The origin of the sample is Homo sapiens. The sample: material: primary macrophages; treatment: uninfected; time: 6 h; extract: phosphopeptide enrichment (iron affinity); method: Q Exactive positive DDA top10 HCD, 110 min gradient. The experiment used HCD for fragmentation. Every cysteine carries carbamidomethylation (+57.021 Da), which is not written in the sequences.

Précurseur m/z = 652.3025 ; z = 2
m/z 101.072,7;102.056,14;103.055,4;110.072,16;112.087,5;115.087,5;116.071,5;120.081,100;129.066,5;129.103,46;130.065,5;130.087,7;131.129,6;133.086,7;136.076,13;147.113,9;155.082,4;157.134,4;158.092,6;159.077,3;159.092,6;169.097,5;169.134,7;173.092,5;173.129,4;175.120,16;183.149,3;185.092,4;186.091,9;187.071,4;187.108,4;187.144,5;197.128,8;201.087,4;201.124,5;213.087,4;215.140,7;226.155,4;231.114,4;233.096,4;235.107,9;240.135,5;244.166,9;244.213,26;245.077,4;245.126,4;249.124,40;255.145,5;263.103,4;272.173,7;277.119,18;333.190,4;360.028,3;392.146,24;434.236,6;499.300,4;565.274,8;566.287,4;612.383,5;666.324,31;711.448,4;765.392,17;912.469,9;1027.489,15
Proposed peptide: FEDFVTMTASR, firm
Mods: none | Formula: C57H86N14O19S | Monoisotopic mass: 1302.5914 Da | Precursor error: -0.8 ppm | Precursor neutral mass: 1302.590 Da | Order not shown by the fragments: F1-E2, A9-S10
Peaks accounted for: 102.056 [immonium E] | 112.087 [immonium R-NH3] | 120.081 [immonium F] | 155.082 [internal TA-H2O] | 158.092 [y1-NH3+] | 159.077 [internal AS] | 173.092 [internal TA] | 173.129 [internal VT-CO] | 175.120 [y1+] | 201.124 [internal VT] | 233.096 [internal TM] | 235.107 [internal DF-CO] | 245.077 [internal ED] | 245.126 [y2-NH3+] | 249.124 [a2+] | 263.103 [internal DF] | 277.119 [b2+] | 333.190 [y3+] | 392.146 [b3+] | 434.236 [y4+] | 565.274 [y5+] | 666.324 [y6+] | 765.392 [y7+] | 912.469 [y8+] | 1027.489 [y9+]